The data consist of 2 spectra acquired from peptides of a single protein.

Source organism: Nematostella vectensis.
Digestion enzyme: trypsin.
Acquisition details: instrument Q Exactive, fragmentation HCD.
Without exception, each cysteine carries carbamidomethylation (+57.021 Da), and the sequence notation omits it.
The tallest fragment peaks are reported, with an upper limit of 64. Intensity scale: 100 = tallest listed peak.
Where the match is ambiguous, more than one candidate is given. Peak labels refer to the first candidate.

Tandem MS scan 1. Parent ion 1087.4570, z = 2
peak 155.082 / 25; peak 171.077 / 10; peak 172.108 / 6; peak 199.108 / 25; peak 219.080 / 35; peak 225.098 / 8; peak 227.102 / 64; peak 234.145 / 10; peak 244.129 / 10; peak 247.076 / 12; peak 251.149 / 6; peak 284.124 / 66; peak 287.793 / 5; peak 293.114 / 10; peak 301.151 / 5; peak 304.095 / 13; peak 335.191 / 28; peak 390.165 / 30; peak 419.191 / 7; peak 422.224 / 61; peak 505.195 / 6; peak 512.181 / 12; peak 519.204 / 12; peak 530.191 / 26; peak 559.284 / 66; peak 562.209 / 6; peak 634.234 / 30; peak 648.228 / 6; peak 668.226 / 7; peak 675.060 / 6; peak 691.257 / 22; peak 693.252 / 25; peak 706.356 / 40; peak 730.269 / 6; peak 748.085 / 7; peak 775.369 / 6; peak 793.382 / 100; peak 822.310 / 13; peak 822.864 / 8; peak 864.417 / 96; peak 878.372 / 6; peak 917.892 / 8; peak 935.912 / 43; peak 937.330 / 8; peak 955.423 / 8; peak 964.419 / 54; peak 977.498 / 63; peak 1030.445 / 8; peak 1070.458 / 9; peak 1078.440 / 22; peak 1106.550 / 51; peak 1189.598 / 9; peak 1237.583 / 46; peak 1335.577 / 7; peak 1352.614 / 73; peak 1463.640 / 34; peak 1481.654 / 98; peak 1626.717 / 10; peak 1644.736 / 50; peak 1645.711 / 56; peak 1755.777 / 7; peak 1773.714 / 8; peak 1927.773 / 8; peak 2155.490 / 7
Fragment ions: 234.145 [y2 +SK] | 335.191 [y3 +T] | 422.224 [y4 +S] | 559.284 [y5 +H] | 706.356 [y6 +F] | 793.382 [y7 +S] | 864.417 [y8 +A] | 977.498 [y9 +L] | 1106.550 [y10 +E] | 1237.583 [y11 +M] | 1352.614 [y12 +D] | 1481.654 [y13 +E] | 1644.736 [y14 +Y] | 822.864 [y14++] | 935.912 [y16++ +PE] | 964.419 [y17++ +G] | 247.076 [b2 +DM] | 304.095 [b3 +G] | 530.191 [b5 +PE] | 693.252 [b6 +Y] | 822.310 [b7 +E] | 937.330 [b8 +D] | 775.369 [y7-H2O] | 1335.577 [y12-NH3] | 1463.640 [y13-H2O] | 1626.717 [y14-H2O] | 1755.777 [y15-H2O] | 878.372 [y15-H2O++] | 955.423 [y17-H2O++] | 512.181 [b5-H2O] | 219.080 [a2] | 1078.440 [parent-H2O++] | 155.082 [GP internal] | 199.108 [PE-CO internal] | 225.098 [HS internal] | 227.102 [PE internal] | 284.124 [GPE internal] | 293.114 [EY internal] | 390.165 [PEY internal] | 519.204 [PEYE internal] | 634.234 [PEYED internal]
Top hit: DMGPEYEDMELASFHSTSK (confidence 99%)

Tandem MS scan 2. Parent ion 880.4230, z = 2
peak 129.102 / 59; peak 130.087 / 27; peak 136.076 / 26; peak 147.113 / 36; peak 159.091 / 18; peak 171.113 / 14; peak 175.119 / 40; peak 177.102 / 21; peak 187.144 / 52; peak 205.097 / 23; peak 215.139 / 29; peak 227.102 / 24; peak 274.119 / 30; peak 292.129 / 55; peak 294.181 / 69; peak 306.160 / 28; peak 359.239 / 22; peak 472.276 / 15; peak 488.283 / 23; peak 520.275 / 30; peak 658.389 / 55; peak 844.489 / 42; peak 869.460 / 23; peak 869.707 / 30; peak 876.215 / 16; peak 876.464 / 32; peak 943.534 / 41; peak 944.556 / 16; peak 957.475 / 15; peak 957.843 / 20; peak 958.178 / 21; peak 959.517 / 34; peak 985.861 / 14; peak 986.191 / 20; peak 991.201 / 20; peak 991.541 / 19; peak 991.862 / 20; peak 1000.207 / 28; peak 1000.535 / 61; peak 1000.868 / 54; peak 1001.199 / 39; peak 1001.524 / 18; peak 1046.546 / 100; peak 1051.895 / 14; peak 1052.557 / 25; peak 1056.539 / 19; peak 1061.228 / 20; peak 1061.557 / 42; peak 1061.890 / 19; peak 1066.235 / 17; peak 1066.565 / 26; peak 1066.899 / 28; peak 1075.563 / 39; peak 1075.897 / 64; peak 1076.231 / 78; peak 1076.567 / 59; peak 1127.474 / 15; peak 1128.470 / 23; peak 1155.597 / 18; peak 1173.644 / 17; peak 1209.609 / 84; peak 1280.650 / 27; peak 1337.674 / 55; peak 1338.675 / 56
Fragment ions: 175.119 [y1 +R] | 359.239 [y3 +AI] | 488.283 [y4 +E] | 658.389 [y6 +GL] | 844.489 [y8 +SV] | 959.517 [y9 +D] | 1046.546 [y10 +S] | 1209.609 [y11 +Y] | 1280.650 [y12 +A] | 1337.674 [y13 +G] | 205.097 [b2 +GF] | 292.129 [b3 +S] | 274.119 [b3-H2O] | 177.102 [a2] | 136.076 [immonium Y] | 1338.675 [y13 isotope]
Top hit: GFSMGAYSDSVGLEAIR (confidence 99%)

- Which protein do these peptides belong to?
  alanine transaminase (NEMVEDRAFT_v1g236165, A7T0S1).

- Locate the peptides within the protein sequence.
  GFSMGAYSDSVGLEAIR (116-132), DMGPEYEDMELASFHSTSK (295-313).

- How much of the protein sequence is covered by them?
  In residues: 36 of 496, or 7%.